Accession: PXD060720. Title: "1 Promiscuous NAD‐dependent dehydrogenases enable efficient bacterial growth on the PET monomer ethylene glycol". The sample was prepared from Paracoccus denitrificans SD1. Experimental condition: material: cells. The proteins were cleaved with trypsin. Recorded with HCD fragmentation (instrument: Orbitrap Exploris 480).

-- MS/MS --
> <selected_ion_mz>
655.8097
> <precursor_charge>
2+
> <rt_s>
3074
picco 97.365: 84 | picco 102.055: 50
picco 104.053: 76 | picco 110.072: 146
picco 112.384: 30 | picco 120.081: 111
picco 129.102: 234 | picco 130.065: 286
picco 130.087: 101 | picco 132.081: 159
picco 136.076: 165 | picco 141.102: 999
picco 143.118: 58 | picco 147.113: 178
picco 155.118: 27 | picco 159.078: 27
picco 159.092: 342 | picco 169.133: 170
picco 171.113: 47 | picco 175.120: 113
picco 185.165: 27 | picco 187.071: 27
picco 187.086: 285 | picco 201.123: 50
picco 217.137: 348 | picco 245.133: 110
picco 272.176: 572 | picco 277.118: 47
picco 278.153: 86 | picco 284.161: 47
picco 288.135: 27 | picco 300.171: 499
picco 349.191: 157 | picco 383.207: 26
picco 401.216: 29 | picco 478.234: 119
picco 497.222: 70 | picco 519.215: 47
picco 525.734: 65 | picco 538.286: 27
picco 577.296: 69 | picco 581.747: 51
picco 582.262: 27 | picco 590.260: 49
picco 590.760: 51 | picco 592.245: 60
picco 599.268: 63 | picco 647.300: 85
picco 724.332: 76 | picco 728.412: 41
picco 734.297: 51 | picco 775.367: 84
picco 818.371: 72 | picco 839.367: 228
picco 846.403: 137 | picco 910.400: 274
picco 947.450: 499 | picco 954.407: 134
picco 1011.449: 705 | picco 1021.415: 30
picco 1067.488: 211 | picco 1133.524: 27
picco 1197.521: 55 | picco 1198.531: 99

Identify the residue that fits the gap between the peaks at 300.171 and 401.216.
The gap amounts to 101.045; the matching residue is threonine (T) at residue mass 101.048.

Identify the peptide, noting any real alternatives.
- LWTADM[Oxidation]VEAMK (confidence 0.99)

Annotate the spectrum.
{"102.055": "imm. E", "104.053": "imm. M", "129.102": "y1-H2O", "130.087": "y1-NH3", "147.113": "y1", "159.078": "internal AD-CO", "159.092": "imm. W", "187.071": "internal AD", "272.176": "a2", "278.153": "y2", "288.135": "internal WT", "300.171": "b2", "349.191": "y3", "383.207": "b3-H2O", "401.216": "b3", "478.234": "y4", "497.222": "y9-H2O²⁺", "577.296": "y5", "590.260": "y10-H2O²⁺", "590.760": "y10-NH3²⁺", "599.268": "y10²⁺", "647.300": "p-NH3²⁺", "724.332": "y6", "775.367": "y7-CH4SO", "839.367": "y7", "846.403": "y8-CH4SO", "910.400": "y8", "947.450": "y9-CH4SO", "1011.449": "y9", "1133.524": "y10-CH4SO", "1197.521": "y10"}

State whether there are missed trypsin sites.
It has none.